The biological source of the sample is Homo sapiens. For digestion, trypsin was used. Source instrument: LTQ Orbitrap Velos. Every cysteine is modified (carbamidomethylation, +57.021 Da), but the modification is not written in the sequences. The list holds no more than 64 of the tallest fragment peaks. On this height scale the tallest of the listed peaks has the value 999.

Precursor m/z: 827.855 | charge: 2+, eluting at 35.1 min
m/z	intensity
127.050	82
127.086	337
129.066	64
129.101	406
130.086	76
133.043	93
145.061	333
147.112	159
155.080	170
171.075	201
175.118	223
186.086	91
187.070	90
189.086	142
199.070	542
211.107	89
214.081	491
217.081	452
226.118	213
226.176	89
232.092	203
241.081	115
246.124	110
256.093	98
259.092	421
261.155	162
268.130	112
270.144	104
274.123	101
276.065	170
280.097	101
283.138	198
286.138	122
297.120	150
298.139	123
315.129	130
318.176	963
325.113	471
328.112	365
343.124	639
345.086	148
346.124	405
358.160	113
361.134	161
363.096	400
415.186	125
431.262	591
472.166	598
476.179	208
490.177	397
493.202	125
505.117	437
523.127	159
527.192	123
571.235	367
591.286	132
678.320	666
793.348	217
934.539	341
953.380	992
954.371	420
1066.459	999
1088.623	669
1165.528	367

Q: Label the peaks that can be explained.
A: 127.050 (b2-18); 129.101 (y1-18); 130.086 (y1-17); 133.043 (immonium C(cam)); 145.061 (b2); 147.112 (y1); 189.086 (int SE-28); 199.070 (int SE-18); 214.081 (b3-18); 217.081 (int SE); 232.092 (b3); 241.081 (int EE-18); 246.124 (int LC-28); 259.092 (int EE); 261.155 (y2); 274.123 (int LC); 276.065 (int CD); 318.176 (y3); 328.112 (int SEE-18); 343.124 (b4-18); 345.086 (int CDS-18); 346.124 (int SEE); 358.160 (int EEV); 361.134 (b4); 363.096 (int CDS); 431.262 (y4); 472.166 (b5-18); 476.179 (int LCDS); 490.177 (b5); 523.127 (int CDSC); 571.235 (b6-18); 591.286 (y5); 678.320 (y6); 793.348 (y7); 953.380 (y8); 1066.459 (y9); 1165.528 (y10)

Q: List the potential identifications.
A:
* SGSEEVLCDSCIGNK, 0.99